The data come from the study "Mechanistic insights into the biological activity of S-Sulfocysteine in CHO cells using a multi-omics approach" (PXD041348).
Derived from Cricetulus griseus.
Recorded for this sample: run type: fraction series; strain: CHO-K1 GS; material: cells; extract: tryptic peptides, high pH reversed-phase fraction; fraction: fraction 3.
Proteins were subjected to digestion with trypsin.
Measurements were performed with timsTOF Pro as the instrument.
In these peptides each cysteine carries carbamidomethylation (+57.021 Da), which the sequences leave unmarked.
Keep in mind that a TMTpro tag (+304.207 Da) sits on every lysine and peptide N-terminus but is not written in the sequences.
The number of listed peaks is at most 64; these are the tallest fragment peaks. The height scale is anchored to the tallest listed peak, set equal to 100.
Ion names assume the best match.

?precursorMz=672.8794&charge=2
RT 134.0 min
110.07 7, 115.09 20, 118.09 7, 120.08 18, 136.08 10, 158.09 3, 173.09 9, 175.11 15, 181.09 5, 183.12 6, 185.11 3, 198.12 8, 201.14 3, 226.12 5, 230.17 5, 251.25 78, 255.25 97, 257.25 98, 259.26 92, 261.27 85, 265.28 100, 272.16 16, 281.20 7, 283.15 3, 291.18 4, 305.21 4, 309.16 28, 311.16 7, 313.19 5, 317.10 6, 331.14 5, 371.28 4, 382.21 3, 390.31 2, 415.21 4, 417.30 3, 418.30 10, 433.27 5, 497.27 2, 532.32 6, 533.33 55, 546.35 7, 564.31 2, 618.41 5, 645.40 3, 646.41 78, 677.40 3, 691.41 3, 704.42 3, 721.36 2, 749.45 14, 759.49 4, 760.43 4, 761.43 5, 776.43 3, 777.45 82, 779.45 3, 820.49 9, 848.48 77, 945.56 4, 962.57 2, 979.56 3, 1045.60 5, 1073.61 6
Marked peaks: y2 +GV 175.11 | y3 +P 272.16 | y5 +PQ 497.27 | b1 +I 418.30 | b2 +D 533.33 | b3 +L 646.41 | b4 +M 777.45 | b5 +A 848.48 | b7 +PQ 1073.61 | y4-H2O 382.21 | a1 390.31 | a3 618.41 | a4 749.45 | a5 820.49 | a7 1045.60
Peptide: IDLMAPQPGV [firm, 99%]
Elemental formula: C54[13C]7H102N12[15N]2O17S
Calculated monoisotopic mass: 1343.7444 Da
Precursor error: -0.1 ppm
Explained intensity: 32%
Bonds covered: 7 of 9
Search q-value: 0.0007
Precursor neutral mass: 1343.744 Da
Cleavage: one end was not made by the enzyme